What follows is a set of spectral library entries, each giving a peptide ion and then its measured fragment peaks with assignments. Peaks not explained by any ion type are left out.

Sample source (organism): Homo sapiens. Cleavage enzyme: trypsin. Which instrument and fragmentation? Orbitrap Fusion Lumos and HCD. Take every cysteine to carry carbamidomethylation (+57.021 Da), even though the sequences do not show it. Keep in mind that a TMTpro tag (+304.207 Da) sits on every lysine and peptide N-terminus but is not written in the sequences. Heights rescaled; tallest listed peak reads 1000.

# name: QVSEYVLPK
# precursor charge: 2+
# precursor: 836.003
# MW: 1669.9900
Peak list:
1238.732 / 69 [y(8)]
1123.633 / 533 [b(7)]
1010.549 / 609 [b(6)]
982.554 / 52 [a(6)]
923.588 / 63 [y(5)]
911.481 / 342 [b(5)]
883.484 / 81 [a(5)]
748.418 / 178 [b(4)]
661.458 / 261 [y(3)]
619.375 / 82 [b(3)]
548.374 / 1000 [y(2)]
532.343 / 137 [b(2)]
504.349 / 58 [a(2)]
451.321 / 88 [y(1)]
433.274 / 288 [b(1)]
405.276 / 55 [a(1)]
305.215 / 54 [tag ion]
136.076 / 53 [imm(Y)]
Estimated probability: 99%

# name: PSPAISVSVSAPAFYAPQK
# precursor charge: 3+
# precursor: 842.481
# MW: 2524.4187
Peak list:
1301.746 / 77 [b(11) M+1]
1300.741 / 70 [b(11)]
1282.732 / 94 [b(11)-H2O]
1229.708 / 74 [b(10)]
1225.691 / 170 [y(8)]
1211.695 / 47 [b(10)-H2O]
1142.675 / 44 [b(9)]
1128.631 / 30 [y(7)]
1124.664 / 46 [b(9)-H2O]
1057.599 / 41 [y(6)]
1043.606 / 70 [b(8)]
1025.596 / 142 [b(8)-H2O]
956.573 / 82 [b(7)]
938.559 / 34 [b(7)-H2O]
910.532 / 91 [y(5)]
857.506 / 165 [b(6)]
839.495 / 176 [b(6)-H2O]
770.474 / 297 [b(5)]
747.469 / 224 [y(4)]
742.480 / 29 [a(5)]
676.432 / 1000 [y(3)]
657.390 / 276 [b(4)]
579.379 / 48 [y(2)]
550.267 / 58 [int PAFYA]
489.300 / 122 [b(2)]
479.229 / 66 [int PAFY]
451.321 / 215 [y(1)]
387.203 / 28 [int APAF]
374.240 / 32 [y(4) 2+]
369.213 / 28 [int SPAI]
338.720 / 154 [y(3) 2+]
316.166 / 136 [int PAF]
311.139 / 30 [int FY]
305.214 / 41 [tag ion]
274.139 / 35 [int SVS]
256.129 / 128 [int SPA]
226.118 / 46 [int PQ]
169.097 / 122 [int PA]
141.102 / 63 [int PA-CO]
Estimated probability: 99%